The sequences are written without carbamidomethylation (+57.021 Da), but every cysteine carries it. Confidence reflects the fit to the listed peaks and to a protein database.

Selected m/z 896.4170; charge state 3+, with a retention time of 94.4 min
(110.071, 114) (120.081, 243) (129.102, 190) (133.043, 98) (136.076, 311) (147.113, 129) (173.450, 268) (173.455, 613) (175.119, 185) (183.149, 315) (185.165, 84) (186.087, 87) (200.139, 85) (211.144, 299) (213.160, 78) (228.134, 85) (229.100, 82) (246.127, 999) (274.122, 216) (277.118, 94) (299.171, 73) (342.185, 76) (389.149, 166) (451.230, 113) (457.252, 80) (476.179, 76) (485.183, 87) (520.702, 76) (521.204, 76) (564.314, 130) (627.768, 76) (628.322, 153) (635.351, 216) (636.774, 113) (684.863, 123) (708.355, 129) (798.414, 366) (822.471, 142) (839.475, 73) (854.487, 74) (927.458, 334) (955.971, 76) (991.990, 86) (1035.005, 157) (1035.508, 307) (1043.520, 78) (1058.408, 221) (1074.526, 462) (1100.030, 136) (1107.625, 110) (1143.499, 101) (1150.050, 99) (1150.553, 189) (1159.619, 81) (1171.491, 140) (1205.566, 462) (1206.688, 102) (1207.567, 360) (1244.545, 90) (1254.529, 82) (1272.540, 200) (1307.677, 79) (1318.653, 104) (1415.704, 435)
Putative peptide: unidentified

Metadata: Species in the dataset: Sulfurospirillum multivorans and Sulfurospirillum cavolei NBRC 109482. Conditions of this sample: material: cells; extract: crude extract, short SDS gel cleanup. enzyme=trypsin. Fragmentation was carried out by HCD, with Orbitrap Fusion as the instrument.